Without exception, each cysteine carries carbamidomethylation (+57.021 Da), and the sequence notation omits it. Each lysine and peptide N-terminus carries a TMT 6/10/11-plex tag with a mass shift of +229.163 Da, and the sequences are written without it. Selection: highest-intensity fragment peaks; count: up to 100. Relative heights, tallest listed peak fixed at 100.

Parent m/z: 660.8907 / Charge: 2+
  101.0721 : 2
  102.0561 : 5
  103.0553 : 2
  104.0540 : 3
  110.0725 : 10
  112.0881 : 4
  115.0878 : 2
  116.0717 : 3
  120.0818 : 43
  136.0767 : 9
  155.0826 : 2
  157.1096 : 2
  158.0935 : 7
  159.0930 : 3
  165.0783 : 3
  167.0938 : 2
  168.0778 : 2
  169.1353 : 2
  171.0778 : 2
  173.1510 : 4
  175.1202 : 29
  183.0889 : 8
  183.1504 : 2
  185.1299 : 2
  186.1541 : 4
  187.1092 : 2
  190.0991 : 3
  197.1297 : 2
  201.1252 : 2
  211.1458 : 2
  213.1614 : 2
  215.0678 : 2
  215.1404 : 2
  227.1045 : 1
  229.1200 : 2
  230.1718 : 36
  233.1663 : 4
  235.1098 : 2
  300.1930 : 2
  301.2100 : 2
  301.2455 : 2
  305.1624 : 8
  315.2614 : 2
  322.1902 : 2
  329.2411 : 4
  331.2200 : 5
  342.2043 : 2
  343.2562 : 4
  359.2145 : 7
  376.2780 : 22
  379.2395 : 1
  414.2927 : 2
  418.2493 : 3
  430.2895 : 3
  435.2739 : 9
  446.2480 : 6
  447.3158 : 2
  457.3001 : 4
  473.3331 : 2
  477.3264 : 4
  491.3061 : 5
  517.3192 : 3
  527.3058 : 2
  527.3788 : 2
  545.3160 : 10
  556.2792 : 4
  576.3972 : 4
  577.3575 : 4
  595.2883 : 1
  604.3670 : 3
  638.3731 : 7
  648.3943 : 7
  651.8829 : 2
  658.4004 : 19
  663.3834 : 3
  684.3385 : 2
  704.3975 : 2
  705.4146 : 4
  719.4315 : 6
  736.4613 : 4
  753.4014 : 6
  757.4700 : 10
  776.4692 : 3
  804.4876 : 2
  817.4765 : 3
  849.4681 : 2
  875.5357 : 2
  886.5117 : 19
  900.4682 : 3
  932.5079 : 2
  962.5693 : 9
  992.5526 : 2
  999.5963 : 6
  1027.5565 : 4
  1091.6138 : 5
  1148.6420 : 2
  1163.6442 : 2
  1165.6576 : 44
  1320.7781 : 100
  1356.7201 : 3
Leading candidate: ESVLVELFR
Confidence in the match: tentative
Other candidates: ESVIVELFR - tentative
Measured neutral mass: 1319.767 Da
Peak identities (top candidate): 175.1202 -> y1, 322.1902 -> y2, 435.2739 -> y3, 663.3834 -> y5, 776.4692 -> y6, 875.5357 -> y7, 962.5693 -> y8, 359.2145 -> b1, 446.2480 -> b2, 545.3160 -> b3, 658.4004 -> b4, 757.4700 -> b5, 886.5117 -> b6, 999.5963 -> b7, 157.1096 -> y1-H2O, 158.0935 -> y1-NH3, 305.1624 -> y2-NH3, 527.3058 -> b3-H2O, 331.2200 -> a1, 418.2493 -> a2, 517.3192 -> a3, 651.8829 -> precursor-H2O^2, 1320.7781 -> precursor, 300.1930 -> internal SVL, 342.2043 -> internal LVE, 102.0561 -> immonium E, 112.0881 -> immonium R-NH3, 120.0818 -> immonium F, 230.1718 -> whole tag

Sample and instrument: Taxon: Cupriavidus necator H16. Sample conditions: strain: H16; material: cells. Enzyme used for proteolysis: trypsin. MS used: Q Exactive. Fragment peaks have been charge-reduced to 1+ wherever their charge could be determined.